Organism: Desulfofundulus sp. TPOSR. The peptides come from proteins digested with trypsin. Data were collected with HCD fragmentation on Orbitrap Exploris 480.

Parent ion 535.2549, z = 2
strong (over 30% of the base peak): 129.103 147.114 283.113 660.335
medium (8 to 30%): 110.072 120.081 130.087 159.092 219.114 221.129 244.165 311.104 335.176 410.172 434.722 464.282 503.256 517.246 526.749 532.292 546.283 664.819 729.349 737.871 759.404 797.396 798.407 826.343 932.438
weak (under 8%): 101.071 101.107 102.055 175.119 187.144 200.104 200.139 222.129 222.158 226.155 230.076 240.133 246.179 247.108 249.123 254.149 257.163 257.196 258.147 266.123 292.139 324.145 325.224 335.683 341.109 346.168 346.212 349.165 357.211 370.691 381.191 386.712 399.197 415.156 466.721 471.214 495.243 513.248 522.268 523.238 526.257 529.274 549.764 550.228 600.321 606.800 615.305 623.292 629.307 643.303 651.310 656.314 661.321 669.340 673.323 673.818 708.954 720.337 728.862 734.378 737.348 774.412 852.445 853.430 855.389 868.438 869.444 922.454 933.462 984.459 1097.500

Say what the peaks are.
m/z 147.114: y1 +K
m/z 246.179: y2 +V
m/z 546.283: y5 +GNE
m/z 660.335: y6 +N
m/z 759.404: y7 +V
m/z 922.454: y8 +Y
m/z 311.104: b2 +M[Oxidation]Y
m/z 410.172: b3 +V
m/z 129.103: y1-H2O
m/z 130.087: y1-NH3
m/z 357.211: y3-H2O
m/z 643.303: y6-NH3
m/z 247.108: b2-CH4SO
m/z 283.113: a2
m/z 415.156: int. NGNE
m/z 101.107: immonium K
m/z 102.055: immonium E

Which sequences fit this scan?
M[Oxidation]YVNGNEVK (prob. 0.99)

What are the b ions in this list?
b2 and b3.